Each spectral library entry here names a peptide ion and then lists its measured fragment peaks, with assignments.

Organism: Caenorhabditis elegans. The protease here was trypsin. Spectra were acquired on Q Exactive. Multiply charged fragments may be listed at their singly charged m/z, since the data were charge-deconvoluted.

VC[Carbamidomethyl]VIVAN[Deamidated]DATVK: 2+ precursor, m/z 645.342
143.12(4)
147.11(7) (y1)
152.06(3)
157.10(16)
169.10(7)
173.09(1) (AT internal)
173.13(4) (TV-CO internal)
175.12(12)
187.07(3) (AN[Deamidated] internal)
193.10(25)
201.12(2) (TV internal)
213.16(3) (VI internal)
215.14(7)
221.09(14)
232.11(27) (a2)
243.08(19)
243.13(3)
246.18(4) (y2)
260.11(100) (b2)
268.17(31)
286.14(20) (VAN[Deamidated] internal)
300.15(6)
302.10(3) (AN[Deamidated]D internal)
303.18(2)
312.23(3) (VIV internal)
323.86(2)
347.23(3) (y3)
359.17(46) (b3)
367.23(2)
371.23(2)
372.60(2)
373.19(10) (C[Carbamidomethyl]VI internal)
385.13(3)
416.26(2)
418.26(14) (y4)
444.27(2) (a4)
472.26(10) (b4)
484.20(2)
487.30(9)
490.24(3)
527.25(2)
533.29(20) (y5)
537.23(1)
555.24(2)
560.28(8)
586.37(5)
630.31(1) (y6-H2O)
648.32(28) (y6)
673.39(21)
719.36(52) (y7)
737.38(8)
760.43(19)
761.43(36)
780.36(3)
818.42(54) (y8)
872.46(3)
884.46(2)
889.47(8)
890.48(31)
931.51(52) (y9)
1003.56(16)
1030.57(42) (y10)
1069.54(2)
1189.63(6)
Certainty: near certain, 99%

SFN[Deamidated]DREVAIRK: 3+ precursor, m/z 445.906
144.08(2)
147.11(2) (y1)
149.04(4)
158.09(4)
162.09(6)
167.06(4)
169.10(1)
172.11(2)
173.13(2)
175.12(12)
186.12(6)
187.14(2)
197.13(2)
207.11(67) (a2)
215.11(9)
215.14(5)
225.04(2)
232.14(2)
234.14(2)
235.11(4) (b2)
316.16(6)
341.02(5)
344.15(1)
359.03(41)
367.21(4)
402.25(7)
410.25(1)
411.24(6)
412.22(1)
428.26(10)
430.09(1)
476.27(1)
478.25(3)
487.33(3) (y4)
542.30(5) (y9-H2O^2+)
577.32(1)
586.40(1) (y5)
616.33(1) (y10-NH3^2+)
648.36(3)
676.35(5)
686.32(1)
715.45(2) (y6)
743.45(3)
855.41(1)
857.48(30)
871.55(12) (y7)
956.49(4)
969.55(4) (y8-NH3)
973.51(32)
986.57(50) (y8)
1055.59(2)
1066.56(1)
1084.58(13) (y9-NH3)
1101.60(100) (y9)
1120.57(5)
1248.67(14) (y10)
Certainty: near certain, 99%

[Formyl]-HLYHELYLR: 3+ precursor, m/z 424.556
147.11(9)
158.09(8) (y1-NH3)
159.09(4)
166.06(67) (b1)
175.12(48) (y1)
196.10(4)
197.13(10)
211.35(3)
211.56(4)
227.07(4)
232.87(4)
236.89(3)
249.16(12)
251.15(11) (a2)
271.18(28) (y2-NH3)
273.13(8) (YH-CO internal)
279.15(65) (b2)
288.20(11) (y2)
290.14(34) (b4^2+)
297.06(10)
301.13(11) (YH internal)
324.23(6)
324.80(4)
354.66(10) (b5^2+)
396.20(9)
397.72(7)
407.57(4)
409.55(6)
414.22(19) (a3)
434.24(4)
441.47(4)
441.93(4)
442.21(32) (b3)
444.57(5)
451.27(67) (y3)
508.25(4)
523.28(31)
533.25(12)
541.35(11)
551.27(82) (a4)
564.35(100) (y4)
569.93(5)
579.26(11) (b4)
636.78(5)
637.22(4)
680.32(14)
693.39(76) (y5)
772.65(4)
830.44(5)
830.45(41) (y6)
995.32(6)
Certainty: very likely, 85%

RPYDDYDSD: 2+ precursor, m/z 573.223
147.11(5)
157.06(2)
175.12(17)
185.65(2)
199.33(2)
203.07(15) (y2-H2O)
215.14(6)
221.08(26) (y2)
231.06(3) (DD internal)
255.14(28)
257.16(2)
258.15(3)
272.17(4)
279.10(4) (YD internal)
318.09(3) (y3-H2O)
326.18(3)
343.14(4)
343.21(100)
346.21(2)
361.15(2)
379.22(2)
417.22(2) (b3)
438.66(2)
441.68(2)
454.57(2)
456.23(2)
458.24(32)
500.76(11)
527.10(2)
532.25(11) (b4)
556.24(3)
622.79(2)
647.28(59) (b5)
680.31(2)
737.81(2)
782.35(2) (a6)
784.38(2)
802.35(2)
810.34(16) (b6)
853.38(2)
902.44(2)
925.37(65) (b7)
1148.45(2)
Certainty: near certain, 99%